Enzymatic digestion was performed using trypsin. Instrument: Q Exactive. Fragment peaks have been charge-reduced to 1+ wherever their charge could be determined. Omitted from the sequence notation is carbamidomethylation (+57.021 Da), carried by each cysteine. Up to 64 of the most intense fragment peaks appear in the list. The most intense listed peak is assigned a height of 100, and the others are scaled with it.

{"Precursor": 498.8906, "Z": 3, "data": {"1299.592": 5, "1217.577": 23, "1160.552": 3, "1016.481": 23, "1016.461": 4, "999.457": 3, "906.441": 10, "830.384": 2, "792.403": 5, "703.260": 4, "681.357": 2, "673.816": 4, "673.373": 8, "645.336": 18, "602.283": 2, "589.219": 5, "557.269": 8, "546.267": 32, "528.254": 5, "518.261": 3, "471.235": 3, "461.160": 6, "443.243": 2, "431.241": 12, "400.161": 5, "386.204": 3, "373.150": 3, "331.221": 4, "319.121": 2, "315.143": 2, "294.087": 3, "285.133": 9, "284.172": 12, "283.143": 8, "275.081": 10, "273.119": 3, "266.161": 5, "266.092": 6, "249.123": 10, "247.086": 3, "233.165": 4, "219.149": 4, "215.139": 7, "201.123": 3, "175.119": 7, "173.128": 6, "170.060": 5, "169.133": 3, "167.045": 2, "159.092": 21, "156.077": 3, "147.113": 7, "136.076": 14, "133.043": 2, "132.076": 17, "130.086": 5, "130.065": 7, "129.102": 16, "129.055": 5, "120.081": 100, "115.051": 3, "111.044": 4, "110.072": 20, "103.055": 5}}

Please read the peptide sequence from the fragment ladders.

The precursor m/z of 498.8906 at charge 3+ translates to a neutral mass of 1493.650 Da.

Reading the y ions from the C-terminus, with water plus a proton (19.018) as the start:
y1 147.113: +128.095 = K
y2 284.172: +137.059 = H
y3 431.241: +147.069 = F
y4 546.267: +115.026 = D
y5 645.336: +99.069 = V
y6 792.403: +147.067 = F
y7 906.441: +114.038 = N
Step from the final y ion to the whole peptide (MH+): 588.22 = an unresolved gap

The b ladder begins at 1.007 (a proton) and is read from the N-terminus:
b2 275.081: +274.074 = tentatively C(+57.02) + N, order unknown
b3 461.160: +186.079 = W
b4 589.219: +128.059 = Q
b5 703.260: +114.041 = N

Putting the steps together: [gap 274.074]WQNFVDFHK. This is not a full sequence.

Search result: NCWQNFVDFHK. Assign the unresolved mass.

- NC(cam): calculated 274.074, observed 274.074
Peptide mass: 1493.651 Da (calculated).

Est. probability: 0.99
Ion assignments: 110.072 imm(H) | 120.081 imm(F) | 129.102 y1-H2O | 130.086 y1-NH3 | 133.043 imm(C(cam)) | 147.113 y1 | 159.092 imm(W) | 247.086 a2 | 266.161 y2-H2O | 275.081 b2 | 284.172 y2 | 285.133 int(FH) | 315.143 int(WQ) | 400.161 int(DFH) | 431.241 y3 | 461.160 b3 | 528.254 y4-H2O | 546.267 y4 | 589.219 b4 | 602.283 y9-NH3(2+) | 645.336 y5 | 703.260 b5 | 792.403 y6 | 906.441 y7